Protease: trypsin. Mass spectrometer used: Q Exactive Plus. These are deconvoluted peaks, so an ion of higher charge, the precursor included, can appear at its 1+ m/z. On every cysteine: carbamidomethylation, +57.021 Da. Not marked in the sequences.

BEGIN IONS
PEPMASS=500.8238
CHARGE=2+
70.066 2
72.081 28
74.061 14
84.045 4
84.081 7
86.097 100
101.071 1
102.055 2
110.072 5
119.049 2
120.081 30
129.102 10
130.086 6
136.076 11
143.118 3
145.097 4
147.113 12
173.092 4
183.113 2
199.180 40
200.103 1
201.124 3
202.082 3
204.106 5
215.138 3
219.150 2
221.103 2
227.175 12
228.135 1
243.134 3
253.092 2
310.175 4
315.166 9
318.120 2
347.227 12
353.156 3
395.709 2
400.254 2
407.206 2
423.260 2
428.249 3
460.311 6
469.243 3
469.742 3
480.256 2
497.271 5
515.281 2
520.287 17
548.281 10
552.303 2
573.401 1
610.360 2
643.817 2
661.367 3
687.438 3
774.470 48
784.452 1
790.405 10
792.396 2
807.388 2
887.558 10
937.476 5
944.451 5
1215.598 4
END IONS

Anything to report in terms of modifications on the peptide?
No modifications to list.

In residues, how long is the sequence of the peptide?
It has 9 residues.

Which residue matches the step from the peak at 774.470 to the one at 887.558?
For a gap of 113.088, the match is leucine or isoleucine (L/I), with residue mass 113.084.

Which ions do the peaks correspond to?
147.113,y1
347.227,y3
460.311,y4
573.401,y5
687.438,y6
774.470,y7
887.558,y8
227.175,b2
428.249,b4
129.102,y1-18
130.086,y1-17
199.180,a2
400.254,a4
183.113,LS-18 internal
201.124,LS internal
202.082,SN internal
228.135,NI internal
315.166,LSN internal
84.081,imm K-17
86.097,imm L/I

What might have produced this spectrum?
1. LLSNIISLK, firm